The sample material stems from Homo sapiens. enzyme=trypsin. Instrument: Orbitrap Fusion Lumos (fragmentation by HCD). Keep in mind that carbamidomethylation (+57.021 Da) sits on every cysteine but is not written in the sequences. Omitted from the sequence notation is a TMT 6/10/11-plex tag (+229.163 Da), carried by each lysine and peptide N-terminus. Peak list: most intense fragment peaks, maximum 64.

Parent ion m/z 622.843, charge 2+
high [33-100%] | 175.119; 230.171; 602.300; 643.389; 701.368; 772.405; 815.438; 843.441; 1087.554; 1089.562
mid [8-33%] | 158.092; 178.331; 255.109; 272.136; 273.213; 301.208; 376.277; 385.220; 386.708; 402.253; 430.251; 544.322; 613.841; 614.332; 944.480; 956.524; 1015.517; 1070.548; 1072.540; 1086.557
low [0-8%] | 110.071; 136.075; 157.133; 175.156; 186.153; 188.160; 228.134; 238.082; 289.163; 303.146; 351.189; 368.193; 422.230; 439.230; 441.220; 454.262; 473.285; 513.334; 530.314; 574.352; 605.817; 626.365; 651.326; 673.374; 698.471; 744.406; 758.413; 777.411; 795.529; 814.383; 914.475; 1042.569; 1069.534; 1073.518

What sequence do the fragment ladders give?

The 2+ precursor at m/z 622.843 corresponds to a neutral mass of 1243.671 Da.

y series, read from the C-terminus, starting from water plus a proton (19.018):
y1 175.119: +156.101 = R
y2 289.163: +114.044 = N
y4 473.285: +184.122 = maybe A + L/I; order not shown
y5 544.322: +71.037 = A
y6 643.389: +99.067 = V
y7 758.413: +115.024 = D
y8 815.438: +57.025 = G
y9 944.480: +129.042 = E
The gap from the last y ion to the whole peptide (MH+) is 300.20, which corresponds to A with the terminal +229.16

Beginning at a proton (1.007), read the b ions from the N-terminus:
b1 301.208: +300.201 = A with the terminal +229.16
b2 430.251: +129.043 = E
b4 602.300: +172.049 = maybe D + G; order not shown
b5 701.368: +99.068 = V
b6 772.405: +71.037 = A
b7 843.441: +71.036 = A
b8 956.524: +113.083 = L/I
Interval from the last b ion to the full peptide (MH+ less H2O): 270.14 = maybe N + R; order not shown

The matched peptide is AEGDVAALNR, calculated mass 1243.672 Da. These steps cannot tell L from I.

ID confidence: high
Peak annotations:
* 175.119 = y_1
* 289.163 = y_2
* 473.285 = y_4
* 544.322 = y_5
* 643.389 = y_6
* 758.413 = y_7
* 815.438 = y_8
* 944.480 = y_9
* 301.208 = b_1
* 430.251 = b_2
* 602.300 = b_4
* 701.368 = b_5
* 772.405 = b_6
* 843.441 = b_7
* 956.524 = b_8
* 158.092 = y_1-NH3
* 272.136 = y_2-NH3
* 385.220 = y_3-NH3
* 626.365 = y_6-NH3
* 273.213 = a_1
* 673.374 = a_5
* 744.406 = a_6
* 613.841 = precursor-H2O++
* 614.332 = precursor-NH3++
* 228.134 = int(LN)
* 230.171 = intact tag